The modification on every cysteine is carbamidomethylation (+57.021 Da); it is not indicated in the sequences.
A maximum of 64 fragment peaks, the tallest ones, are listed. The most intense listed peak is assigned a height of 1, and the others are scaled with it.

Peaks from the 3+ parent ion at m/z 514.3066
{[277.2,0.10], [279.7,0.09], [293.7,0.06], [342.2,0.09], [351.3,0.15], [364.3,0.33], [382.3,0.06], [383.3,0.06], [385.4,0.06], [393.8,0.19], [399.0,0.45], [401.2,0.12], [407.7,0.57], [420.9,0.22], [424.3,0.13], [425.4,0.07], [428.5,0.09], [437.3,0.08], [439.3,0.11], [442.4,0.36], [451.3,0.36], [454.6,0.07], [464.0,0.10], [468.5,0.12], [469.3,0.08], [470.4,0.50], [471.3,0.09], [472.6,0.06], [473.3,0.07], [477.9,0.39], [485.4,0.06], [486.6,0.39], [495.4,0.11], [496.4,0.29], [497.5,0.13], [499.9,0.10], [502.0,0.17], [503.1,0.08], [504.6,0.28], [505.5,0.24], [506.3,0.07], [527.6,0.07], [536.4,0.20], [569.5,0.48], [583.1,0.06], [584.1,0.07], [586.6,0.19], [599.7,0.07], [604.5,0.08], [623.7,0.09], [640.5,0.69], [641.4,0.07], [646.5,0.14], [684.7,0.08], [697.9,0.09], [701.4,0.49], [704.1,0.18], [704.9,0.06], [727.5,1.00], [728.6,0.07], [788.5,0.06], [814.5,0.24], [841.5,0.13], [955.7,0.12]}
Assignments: 470.4 = y4; 569.5 = y5; 640.5 = y6; 727.5 = y7; 364.3 = y7++; 420.9 = y8++; 955.7 = y9; 473.3 = b4; 293.7 = b5++; 701.4 = b6; 351.3 = b6++; 814.5 = b7; 407.7 = b7++; 451.3 = b8++; 486.6 = b9++; 536.4 = b10++; 697.9 = b13++; 399.0 = b7-H2O++; 442.4 = b8-H2O++; 471.3 = y4 isotope; 728.6 = y7 isotope
Peptide call: TRNTLDISAVPILK (0.99)
Mods: none; Chemical formula: C68H121N19O21; Cleavages seen: 8 of 13; Source protein: Protein AroA(G) (aroA, P39912); Peptide ends: one end was not made by the enzyme; Order not fixed by the main ion series: T1-T4, P11-L13

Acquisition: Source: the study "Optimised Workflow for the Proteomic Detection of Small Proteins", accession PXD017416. The sample was prepared from Bacillus subtilis subsp. subtilis str. 168. Enzymatic digestion was performed using trypsin. Dissociation method: CID. Fragment masses are of low resolution, good to about 0.5 m/z.